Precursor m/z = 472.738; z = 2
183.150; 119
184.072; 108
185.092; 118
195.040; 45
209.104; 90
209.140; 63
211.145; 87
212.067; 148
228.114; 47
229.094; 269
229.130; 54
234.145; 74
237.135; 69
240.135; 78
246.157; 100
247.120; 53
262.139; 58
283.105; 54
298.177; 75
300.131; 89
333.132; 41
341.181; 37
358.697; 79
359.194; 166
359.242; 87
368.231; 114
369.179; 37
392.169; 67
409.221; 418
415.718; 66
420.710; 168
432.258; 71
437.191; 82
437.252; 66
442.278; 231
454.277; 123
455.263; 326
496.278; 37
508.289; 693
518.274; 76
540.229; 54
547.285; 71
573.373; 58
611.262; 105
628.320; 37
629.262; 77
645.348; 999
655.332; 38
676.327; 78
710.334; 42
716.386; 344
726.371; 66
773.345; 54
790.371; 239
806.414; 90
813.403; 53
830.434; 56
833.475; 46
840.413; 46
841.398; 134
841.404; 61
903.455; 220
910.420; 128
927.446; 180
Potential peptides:
#1 NNAHVYAR [very strong]
PTMs: none
Chemical formula: C40H61N15O12
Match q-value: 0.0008
Taxon: Saccharomyces cerevisiae
Precursor neutral mass: 943.461 Da
Termini: one end was not made by the enzyme
Residues the ladder does not order: A7-R8
Peak labels: 209.104 int AH; 209.140 int HV-CO; 212.067 b2-NH3; 229.094 b2; 229.130 y2-NH3; 237.135 int HV; 246.157 y2; 283.105 b3-NH3; 300.131 b3; 358.697 y6²⁺; 409.221 y3; 415.718 y7²⁺; 437.191 b4; 508.289 y4; 628.320 y5-NH3; 645.348 y5; 716.386 y6; 813.403 y7-NH3; 830.434 y7

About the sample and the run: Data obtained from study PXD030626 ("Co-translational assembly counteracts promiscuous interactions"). Taxon: Saccharomyces cerevisiae. Sample details: material: affinity pull-down eluate. Digestion: trypsin. MS/MS acquired on Orbitrap Fusion Lumos. The peak lists were processed by MaxQuant, which moves fragments of known charge to their 1+ m/z.